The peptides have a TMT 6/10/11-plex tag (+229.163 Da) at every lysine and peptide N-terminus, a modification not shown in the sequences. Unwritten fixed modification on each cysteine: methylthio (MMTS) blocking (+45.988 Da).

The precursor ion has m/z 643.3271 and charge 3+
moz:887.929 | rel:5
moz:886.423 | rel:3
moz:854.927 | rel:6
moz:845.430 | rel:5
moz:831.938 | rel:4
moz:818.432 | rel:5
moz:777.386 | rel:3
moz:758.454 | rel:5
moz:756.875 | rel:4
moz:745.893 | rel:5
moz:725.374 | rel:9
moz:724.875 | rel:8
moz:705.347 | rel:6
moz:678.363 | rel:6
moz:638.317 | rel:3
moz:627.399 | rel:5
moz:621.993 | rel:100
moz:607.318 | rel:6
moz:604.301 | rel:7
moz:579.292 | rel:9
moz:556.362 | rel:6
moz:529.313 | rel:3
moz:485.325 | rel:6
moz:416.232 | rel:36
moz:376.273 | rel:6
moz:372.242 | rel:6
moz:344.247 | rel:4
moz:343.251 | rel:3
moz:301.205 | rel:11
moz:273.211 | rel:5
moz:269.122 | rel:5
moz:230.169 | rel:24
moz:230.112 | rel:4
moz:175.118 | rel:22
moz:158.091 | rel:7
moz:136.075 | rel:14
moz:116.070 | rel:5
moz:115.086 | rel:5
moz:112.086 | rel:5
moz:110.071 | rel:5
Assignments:
175.118	y1
604.301	y5
705.347	y6
818.432	y7
756.875	y12^2
301.205	b1
416.232	b2
579.292	b3
678.363	b4
777.386	b11^2
158.091	y1-NH3
724.875	y12-CH4SO^2
273.211	a1
621.993	parent-CH4SO^3
112.086	R-NH3 immonium
136.075	Y immonium
230.169	cleaved tag
725.374	y12-CH4SO^2 13C
Rank 1: ADYVREM[Oxidation]LTTQAER (0.99)
Modified residues: oxidation on M7
Formula: C78[13C]4H135N22[15N]O28S
Precursor error: -4.0 ppm
Measured neutral mass: 1926.959 Da
Order taken from the database: R5-M7, T10-Q11, A12-E13

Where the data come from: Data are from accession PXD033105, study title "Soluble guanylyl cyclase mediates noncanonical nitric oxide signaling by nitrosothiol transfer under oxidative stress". The study's record names Mus musculus and Rattus norvegicus. The protease used was trypsin. Tandem mass spectra were obtained on Q Exactive HF.